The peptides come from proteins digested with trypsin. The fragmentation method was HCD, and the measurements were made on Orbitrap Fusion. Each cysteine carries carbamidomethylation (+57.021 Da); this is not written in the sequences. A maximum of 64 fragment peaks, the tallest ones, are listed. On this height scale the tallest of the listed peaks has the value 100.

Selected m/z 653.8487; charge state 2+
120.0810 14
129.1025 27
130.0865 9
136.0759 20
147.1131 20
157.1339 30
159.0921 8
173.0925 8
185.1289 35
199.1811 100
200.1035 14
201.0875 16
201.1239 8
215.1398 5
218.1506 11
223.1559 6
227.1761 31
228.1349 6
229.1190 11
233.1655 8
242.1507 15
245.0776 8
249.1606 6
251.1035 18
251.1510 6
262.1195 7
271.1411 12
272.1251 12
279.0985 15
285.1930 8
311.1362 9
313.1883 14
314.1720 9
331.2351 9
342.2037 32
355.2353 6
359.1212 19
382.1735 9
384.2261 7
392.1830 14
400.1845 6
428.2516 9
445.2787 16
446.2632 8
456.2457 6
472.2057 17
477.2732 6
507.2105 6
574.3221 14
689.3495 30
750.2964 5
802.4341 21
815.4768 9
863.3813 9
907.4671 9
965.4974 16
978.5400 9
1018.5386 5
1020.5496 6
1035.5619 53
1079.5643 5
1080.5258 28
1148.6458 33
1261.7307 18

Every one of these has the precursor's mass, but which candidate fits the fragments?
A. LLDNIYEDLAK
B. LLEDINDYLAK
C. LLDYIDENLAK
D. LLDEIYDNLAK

LLDYIDENLAK (C). Looking at matched b and y ions, we get 9 for A, 5 for B, 11 for C and 8 for D.

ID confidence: 0.99
Marked peaks: y1-H2O 129.1025, y1-NH3 130.0865, Imm-Y 136.0759, y1 147.1131, a2 199.1811, y2-NH3 201.1239, y2 218.1506, b2 227.1761, y3 331.2351, b3 342.2037, internal-DEN 359.1212, internal-LDY 392.1830, y4-NH3 428.2516, y4 445.2787, internal-IDEN 472.2057, internal-DYID 507.2105, y5 574.3221, y6 689.3495, y7 802.4341, y8 965.4974, y9 1080.5258
Looks chimeric with: LAEAAGAIIIGYNVRPTTK/3 at m/z 653.38, with b2 185.1289, b3 314.1720, y4 446.2632, b5 456.2457, y7 815.4768, y8 978.5400, y9 1035.5619, y10 1148.6458, y11 1261.7307